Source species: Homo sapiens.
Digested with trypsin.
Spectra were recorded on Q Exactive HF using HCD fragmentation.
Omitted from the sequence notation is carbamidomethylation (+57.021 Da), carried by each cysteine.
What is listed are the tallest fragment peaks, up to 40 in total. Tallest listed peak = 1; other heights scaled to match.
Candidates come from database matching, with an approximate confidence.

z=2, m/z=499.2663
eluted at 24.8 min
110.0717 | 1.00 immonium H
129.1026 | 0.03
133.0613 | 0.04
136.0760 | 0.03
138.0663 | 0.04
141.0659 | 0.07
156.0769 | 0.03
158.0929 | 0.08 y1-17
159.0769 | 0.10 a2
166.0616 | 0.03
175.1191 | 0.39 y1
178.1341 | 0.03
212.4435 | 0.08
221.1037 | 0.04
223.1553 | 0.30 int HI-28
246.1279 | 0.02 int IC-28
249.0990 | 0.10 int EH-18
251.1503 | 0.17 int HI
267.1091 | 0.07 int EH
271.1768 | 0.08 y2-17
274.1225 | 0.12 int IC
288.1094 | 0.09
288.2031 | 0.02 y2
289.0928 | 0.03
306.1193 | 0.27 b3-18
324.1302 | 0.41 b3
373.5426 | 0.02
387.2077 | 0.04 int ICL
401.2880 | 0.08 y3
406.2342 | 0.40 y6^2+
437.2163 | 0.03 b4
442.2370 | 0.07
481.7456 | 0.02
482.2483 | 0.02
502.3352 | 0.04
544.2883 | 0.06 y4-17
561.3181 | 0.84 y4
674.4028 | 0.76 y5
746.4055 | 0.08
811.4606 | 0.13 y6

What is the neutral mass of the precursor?
996.518 Da, the result of (m/z minus 1.00728) times 2.

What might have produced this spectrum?
GEHICLIR
Conf.: 0.99

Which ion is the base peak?
The ion immonium H accounts for m/z 110.0717: the immonium ion of histidine.

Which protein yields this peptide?
Vinexin (SORBS3, O60504), residues 478 to 485.

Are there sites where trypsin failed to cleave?
Missed cleavages: none.